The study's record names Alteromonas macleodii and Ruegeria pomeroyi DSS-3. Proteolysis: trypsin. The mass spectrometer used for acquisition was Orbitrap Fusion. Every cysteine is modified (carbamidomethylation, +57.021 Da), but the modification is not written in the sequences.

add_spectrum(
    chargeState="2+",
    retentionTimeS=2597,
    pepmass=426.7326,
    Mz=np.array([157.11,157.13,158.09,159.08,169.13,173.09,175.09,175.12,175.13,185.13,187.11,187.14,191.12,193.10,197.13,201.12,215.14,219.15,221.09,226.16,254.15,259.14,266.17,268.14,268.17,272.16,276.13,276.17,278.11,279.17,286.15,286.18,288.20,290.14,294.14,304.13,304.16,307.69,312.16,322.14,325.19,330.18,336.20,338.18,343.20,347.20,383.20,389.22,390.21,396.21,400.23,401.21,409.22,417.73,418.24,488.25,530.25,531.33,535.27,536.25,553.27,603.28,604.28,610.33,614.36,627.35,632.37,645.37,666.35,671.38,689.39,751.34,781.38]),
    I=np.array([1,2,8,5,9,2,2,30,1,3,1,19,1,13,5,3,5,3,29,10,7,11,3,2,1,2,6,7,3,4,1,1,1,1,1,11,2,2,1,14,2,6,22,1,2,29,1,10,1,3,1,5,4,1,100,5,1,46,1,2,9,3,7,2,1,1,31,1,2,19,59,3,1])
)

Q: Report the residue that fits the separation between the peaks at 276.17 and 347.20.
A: Observed 71.03, residue mass 71.04, matched to alanine (A).

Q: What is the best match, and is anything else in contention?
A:
#1 YGTLAATR, probability 99%

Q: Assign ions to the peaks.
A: 175.12 = y1, 276.17 = y2, 347.20 = y3, 418.24 = y4, 531.33 = y5, 266.17 = y5 2+, 632.37 = y6, 689.39 = y7, 221.09 = b2, 322.14 = b3, 157.11 = y1-H2O, 158.09 = y1-NH3, 259.14 = y2-NH3, 330.18 = y3-NH3, 400.23 = y4-H2O, 401.21 = y4-NH3, 614.36 = y6-H2O, 307.69 = y6-H2O 2+, 671.38 = y7-H2O, 336.20 = y7-H2O 2+, 304.13 = b3-H2O, 488.25 = b5-H2O, 193.10 = a2, 294.14 = a3, 417.73 = p-H2O 2+, 157.13 = int LA-CO, 159.08 = int GT, 173.09 = int AT, 185.13 = int LA, 187.14 = int TL-CO, 197.13 = int TL-H2O, 215.14 = int TL, 254.15 = int GTL-H2O, 268.17 = int TLA-H2O, 272.16 = int GTL, 286.18 = int TLA, 343.20 = int GTLA

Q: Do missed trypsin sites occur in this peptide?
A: None present.

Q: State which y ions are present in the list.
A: y1, y2, y3, y4, y5, y6 and y7.

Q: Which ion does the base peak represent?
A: m/z 418.24 is identified as y4, representing the last 4 residues (AATR), charge 1+.